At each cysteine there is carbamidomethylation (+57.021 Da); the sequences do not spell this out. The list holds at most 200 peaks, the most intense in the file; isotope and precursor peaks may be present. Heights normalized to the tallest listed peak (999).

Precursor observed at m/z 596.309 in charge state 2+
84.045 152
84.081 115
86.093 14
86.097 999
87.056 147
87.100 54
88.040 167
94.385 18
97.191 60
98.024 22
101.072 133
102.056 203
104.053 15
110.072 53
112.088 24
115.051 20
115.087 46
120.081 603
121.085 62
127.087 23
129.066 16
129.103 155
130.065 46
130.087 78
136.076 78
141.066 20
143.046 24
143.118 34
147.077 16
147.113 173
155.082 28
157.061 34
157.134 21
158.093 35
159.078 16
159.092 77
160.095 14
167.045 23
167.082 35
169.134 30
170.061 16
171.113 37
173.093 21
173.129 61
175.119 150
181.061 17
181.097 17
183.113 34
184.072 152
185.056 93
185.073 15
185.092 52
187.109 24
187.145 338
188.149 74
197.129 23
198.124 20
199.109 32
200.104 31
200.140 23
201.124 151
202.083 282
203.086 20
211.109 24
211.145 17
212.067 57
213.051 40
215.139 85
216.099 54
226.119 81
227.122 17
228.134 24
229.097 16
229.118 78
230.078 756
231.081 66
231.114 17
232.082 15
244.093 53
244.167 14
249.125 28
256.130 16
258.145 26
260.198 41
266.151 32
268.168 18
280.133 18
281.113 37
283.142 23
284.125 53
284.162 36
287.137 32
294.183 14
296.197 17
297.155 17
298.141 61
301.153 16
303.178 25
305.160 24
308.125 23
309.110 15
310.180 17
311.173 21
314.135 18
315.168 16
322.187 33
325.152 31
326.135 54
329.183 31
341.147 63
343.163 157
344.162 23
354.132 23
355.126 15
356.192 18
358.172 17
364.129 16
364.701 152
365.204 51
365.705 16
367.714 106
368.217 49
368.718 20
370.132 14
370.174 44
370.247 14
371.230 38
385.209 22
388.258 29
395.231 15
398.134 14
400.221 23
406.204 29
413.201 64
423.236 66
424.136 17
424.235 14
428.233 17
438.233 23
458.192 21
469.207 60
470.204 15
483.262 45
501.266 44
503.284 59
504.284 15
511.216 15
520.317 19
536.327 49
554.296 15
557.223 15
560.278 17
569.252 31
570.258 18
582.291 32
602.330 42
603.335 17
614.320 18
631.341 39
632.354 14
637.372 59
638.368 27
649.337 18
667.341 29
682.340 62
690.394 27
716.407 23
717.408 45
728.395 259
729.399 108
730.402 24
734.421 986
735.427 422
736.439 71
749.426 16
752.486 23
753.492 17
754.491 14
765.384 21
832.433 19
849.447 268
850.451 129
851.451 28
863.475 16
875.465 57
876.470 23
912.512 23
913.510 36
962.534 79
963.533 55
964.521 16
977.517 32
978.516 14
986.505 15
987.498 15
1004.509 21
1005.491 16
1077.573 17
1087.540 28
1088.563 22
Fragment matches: y1 (175.119), y2 (322.187), y3 (423.236), y5 (637.372), y6 (734.421), y6^2+ (367.714), y7 (849.447), y8 (962.534), b2 (230.078), b3 (343.163), b4 (458.192), y1-17 (158.093), y2-17 (305.160), y5-18^2+ (310.180), y6-18 (716.407), b2-18 (212.067), b2-17 (213.051), b3-18 (325.152), b3-17 (326.135), a1 (87.056), a2 (202.083), a3 (315.168), internal PT-28 (171.113), internal PT-18 (181.097), internal TL-28 (187.145), internal TL-18 (197.129), internal PT (199.109), internal DI-28 (201.124), internal TL (215.139), internal DI (229.118), internal TF-18 (231.114), internal TF (249.125), internal DPT (314.135), imm(L/I) (86.097), imm(D) (88.040), imm(R-17) (112.088), imm(F) (120.081), imm(L/I) iso1 (87.100), imm(F) iso1 (121.085), internal TL-28 iso1 (188.149), a2 iso1 (203.086), b2 iso1 (231.081), b2 iso2 (232.082), y6^2+ iso1 (368.217), y6^2+ iso2 (368.718), y3 iso1 (424.235), y6 iso1 (735.427), y7 iso1 (850.451), y7 iso2 (851.451), y8 iso1 (963.533)
Interpretation: NDIDPTLTFR (near certain)
Elemental formula: C52H82N14O18
Monoisotopic mass: 1190.5932 Da
Intensity explained: 55%
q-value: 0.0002
Residues whose order the peaks leave open: N1-D2, T6-L7

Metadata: Protease used: trypsin. Tandem mass spectra were obtained on Q Exactive HF.